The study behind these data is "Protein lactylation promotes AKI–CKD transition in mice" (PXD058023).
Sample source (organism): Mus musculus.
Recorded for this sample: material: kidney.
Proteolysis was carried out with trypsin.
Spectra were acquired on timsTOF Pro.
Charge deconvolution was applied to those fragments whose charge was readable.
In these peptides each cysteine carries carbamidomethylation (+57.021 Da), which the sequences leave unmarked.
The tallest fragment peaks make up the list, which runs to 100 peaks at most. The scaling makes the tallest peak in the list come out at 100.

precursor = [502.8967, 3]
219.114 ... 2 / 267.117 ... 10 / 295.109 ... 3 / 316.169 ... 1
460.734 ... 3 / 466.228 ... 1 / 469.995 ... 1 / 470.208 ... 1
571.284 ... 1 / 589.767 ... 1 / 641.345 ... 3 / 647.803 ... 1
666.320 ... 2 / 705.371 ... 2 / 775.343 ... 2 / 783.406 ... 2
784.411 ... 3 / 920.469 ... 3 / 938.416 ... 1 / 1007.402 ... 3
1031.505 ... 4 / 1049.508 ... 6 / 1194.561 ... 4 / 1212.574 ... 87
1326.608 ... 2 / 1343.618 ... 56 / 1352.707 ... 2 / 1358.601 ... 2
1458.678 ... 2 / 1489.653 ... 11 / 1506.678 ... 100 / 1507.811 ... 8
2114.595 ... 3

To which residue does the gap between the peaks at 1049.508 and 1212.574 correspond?
Observed difference: 163.066. Matching residue: tyrosine (Y). Residue mass: 163.063.

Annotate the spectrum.
ion	m/z
y5	783.41
y6	920.47
y6^2	460.73
y7	1049.51
y8	1212.57
y9	1343.62
b2	295.11
b6	938.42
y7-H2O	1031.51
y8-H2O	1194.56
y9-NH3	1326.61
a2	267.12
p	1506.68

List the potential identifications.
YMYEHK[+86.0368]MYQK
Confidence: good, 90%
Other candidates: none close

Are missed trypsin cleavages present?
No site was missed.